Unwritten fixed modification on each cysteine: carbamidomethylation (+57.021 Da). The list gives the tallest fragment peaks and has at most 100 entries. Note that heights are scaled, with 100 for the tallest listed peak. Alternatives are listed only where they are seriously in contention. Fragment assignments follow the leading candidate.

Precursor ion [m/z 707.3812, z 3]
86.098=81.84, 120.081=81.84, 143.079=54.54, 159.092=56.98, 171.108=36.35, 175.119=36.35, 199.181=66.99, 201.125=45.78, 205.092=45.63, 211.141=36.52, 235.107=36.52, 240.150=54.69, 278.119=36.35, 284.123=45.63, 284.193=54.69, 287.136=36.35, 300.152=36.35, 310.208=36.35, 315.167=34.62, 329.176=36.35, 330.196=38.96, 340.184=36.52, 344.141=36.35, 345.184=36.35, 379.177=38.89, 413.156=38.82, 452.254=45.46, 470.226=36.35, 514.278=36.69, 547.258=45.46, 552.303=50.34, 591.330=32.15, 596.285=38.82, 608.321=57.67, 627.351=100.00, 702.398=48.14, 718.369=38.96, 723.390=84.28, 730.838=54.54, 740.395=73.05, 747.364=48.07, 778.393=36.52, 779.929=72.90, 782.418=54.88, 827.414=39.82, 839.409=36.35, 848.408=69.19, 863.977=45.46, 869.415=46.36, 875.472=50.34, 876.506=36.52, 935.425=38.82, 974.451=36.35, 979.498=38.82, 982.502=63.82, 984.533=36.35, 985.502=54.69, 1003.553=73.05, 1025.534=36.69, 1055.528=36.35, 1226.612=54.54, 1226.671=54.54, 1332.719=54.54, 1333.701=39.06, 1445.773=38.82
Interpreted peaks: 175.119: y1; 827.414: y6; 591.330: y9++; 1445.773: y11; 723.390: y11++; 982.502: y15++; 470.226: b7++; 740.395: b11++; 86.098: imm(L/I); 120.081: imm(F); 159.092: imm(W)
Potential peptides:
* REEIFYTIKLWATFFR	90%
Mods: none; Calculated mass: 2119.1255 Da; Precursor error: -1.7 ppm; Matched intensity: 20%; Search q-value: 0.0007; Source protein: Aldo-keto reductase family 1 member C8 (AKR1C8, Q5T2L2); Residues: 79-94; Species: Homo sapiens; Observed mass: 2119.122 Da; Residues whose order the peaks leave open: E2-F5, Y6-T7, I8-L10, A12-F15

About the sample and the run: Sample: Homo sapiens. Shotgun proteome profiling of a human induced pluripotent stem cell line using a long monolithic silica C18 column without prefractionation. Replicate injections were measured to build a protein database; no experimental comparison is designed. Sample details: material: induced pluripotent stem cells; strain: 32R1-P32. Digestion was done with trypsin. Acquisition instrument: TripleTOF 5600.